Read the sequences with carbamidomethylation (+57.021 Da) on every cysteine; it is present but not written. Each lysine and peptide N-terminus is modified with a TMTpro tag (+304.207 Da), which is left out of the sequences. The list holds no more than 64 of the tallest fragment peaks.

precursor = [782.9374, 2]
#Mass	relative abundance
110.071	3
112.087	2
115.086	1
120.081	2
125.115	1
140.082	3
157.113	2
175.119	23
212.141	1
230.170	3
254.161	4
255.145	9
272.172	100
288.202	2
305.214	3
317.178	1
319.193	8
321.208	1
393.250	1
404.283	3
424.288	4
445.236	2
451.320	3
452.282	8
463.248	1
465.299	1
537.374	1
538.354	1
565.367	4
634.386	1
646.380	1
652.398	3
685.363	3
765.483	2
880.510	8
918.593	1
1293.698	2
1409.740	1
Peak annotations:
112.087	imm R-NH3
120.081	imm F
175.119	y1
254.161	y2-H2O
255.145	y2-NH3
272.172	y2
305.214	tag ion
424.288	a1
452.282	b1
537.374	a2
565.367	b2
634.386	b3-H2O
652.398	b3
685.363	y6
765.483	b4
880.510	b5
1293.698	b9
Top hit: FLSLDLQGDPR
Confidence: 99%
Modified residues: only the fixed ones | Elemental formula: C64[13C]7H114N16[15N]2O21 | Monoisotopic mass: 1563.8581 Da | Matched intensity: 81% | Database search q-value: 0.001 | Protein match: Liver carboxylesterase 1 (CES1, P23141) | Organism: Homo sapiens | Neutral mass: 1563.860 Da

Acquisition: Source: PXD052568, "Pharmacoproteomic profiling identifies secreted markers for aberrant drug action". The sample was prepared from Homo sapiens. Peptides were produced with trypsin as the protease.